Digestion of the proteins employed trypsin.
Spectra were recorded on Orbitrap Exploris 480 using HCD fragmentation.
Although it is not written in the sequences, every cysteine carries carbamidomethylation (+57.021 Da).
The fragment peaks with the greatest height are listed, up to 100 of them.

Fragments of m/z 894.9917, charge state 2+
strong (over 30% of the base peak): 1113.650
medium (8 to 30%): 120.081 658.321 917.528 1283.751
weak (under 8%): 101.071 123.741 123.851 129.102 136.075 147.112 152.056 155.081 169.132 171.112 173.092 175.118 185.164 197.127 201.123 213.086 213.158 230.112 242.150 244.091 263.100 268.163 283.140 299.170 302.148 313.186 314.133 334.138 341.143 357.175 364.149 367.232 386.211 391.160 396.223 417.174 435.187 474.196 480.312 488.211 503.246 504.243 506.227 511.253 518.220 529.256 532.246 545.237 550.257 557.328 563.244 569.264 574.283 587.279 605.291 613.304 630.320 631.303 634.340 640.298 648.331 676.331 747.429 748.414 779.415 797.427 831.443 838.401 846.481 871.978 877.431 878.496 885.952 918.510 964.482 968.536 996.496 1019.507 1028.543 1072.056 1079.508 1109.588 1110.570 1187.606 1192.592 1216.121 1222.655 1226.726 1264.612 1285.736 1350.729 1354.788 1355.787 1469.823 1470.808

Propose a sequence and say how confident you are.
{"ATFDAGLPVAVITESVAK": "firm"}

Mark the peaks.
120.081: immonium F
129.102: y1-H2O+
147.112: y1+
155.081: b2-H2O+
169.132: internal PV-CO
171.112: internal GL
173.092: b2+
185.164: internal VI-CO
197.127: internal PV
201.123: y2-NH3+
213.158: internal VI
242.150: internal AGL
244.091: internal DAG
263.100: internal FD
268.163: internal GLP
302.148: b3-H2O+
334.138: internal FDA
357.175: internal DAGL
364.149: internal TFD
367.232: internal GLPV
391.160: internal FDAG
417.174: b4-H2O+
435.187: b4+
488.211: b5-H2O+
506.227: b5+
545.237: b6-H2O+
557.328: y11++
563.244: b6+
634.340: y6+
648.331: a7+
658.321: b7-H2O+
676.331: b7+
747.429: y7+
846.481: y8+
917.528: y9+
1113.650: y11+
1226.726: y12+
1283.751: y13+
1354.788: y14+
1355.787: y14+ 13C
1469.823: y15+

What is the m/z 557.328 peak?
That's y11++ at m/z 557.328, in other words the last 11 residues (PVAVITESVAK), charge 2+.